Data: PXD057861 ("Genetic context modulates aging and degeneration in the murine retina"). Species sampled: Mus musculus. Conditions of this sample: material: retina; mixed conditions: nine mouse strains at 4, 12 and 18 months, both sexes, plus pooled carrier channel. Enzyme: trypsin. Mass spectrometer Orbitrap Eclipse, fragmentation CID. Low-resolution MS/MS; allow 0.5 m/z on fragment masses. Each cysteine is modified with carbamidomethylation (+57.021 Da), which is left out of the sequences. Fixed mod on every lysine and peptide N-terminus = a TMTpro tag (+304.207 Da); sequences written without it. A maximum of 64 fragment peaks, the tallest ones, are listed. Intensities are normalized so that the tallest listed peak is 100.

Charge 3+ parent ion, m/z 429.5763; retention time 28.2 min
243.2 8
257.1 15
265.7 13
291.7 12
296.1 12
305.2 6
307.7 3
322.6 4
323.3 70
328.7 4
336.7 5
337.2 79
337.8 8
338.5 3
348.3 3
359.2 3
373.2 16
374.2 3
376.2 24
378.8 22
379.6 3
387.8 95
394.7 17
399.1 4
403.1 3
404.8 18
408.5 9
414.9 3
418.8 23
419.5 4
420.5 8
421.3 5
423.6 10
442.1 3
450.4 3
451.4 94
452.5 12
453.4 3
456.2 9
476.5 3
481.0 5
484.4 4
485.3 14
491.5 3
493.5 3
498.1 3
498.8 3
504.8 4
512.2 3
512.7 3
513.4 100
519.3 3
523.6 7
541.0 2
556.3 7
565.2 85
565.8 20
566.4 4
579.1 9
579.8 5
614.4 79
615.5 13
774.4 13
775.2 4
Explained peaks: -
Best hit: no reliable match
Neutral mass: 1285.707 Da